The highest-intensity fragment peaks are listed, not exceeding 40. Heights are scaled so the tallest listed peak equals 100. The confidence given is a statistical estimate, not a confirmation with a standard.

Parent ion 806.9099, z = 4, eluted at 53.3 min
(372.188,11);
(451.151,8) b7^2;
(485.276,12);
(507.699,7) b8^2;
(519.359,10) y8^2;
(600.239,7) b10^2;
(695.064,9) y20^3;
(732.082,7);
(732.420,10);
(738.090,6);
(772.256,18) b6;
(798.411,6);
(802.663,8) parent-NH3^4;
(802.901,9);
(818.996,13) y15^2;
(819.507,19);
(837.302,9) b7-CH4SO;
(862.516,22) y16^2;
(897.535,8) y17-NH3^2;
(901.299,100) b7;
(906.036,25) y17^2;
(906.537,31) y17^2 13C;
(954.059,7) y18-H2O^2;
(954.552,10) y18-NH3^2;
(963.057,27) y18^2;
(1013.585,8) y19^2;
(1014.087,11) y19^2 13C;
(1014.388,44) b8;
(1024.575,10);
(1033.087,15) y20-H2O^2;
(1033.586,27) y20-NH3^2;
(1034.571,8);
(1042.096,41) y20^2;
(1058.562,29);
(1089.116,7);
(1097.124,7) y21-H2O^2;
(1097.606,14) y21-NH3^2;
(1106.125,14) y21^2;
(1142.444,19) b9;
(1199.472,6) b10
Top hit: [Acetyl]-M[Oxidation]DHTDNELQGTNSSGSLGGLDVRRRIPIK [90%]
Modifications: acetylation on the N-terminus and oxidation on M1
Monoisotopic mass: 3223.6004 Da
Protein's organism: Homo sapiens

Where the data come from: The biological source of the sample is Homo sapiens. Sample details: strain: U2OS; treatment: untreated; time: 0 h; extract: His10-SUMO-2 conjugate purification (denaturing). The protein sample was treated with trypsin for digestion. MS/MS fragmentation: HCD.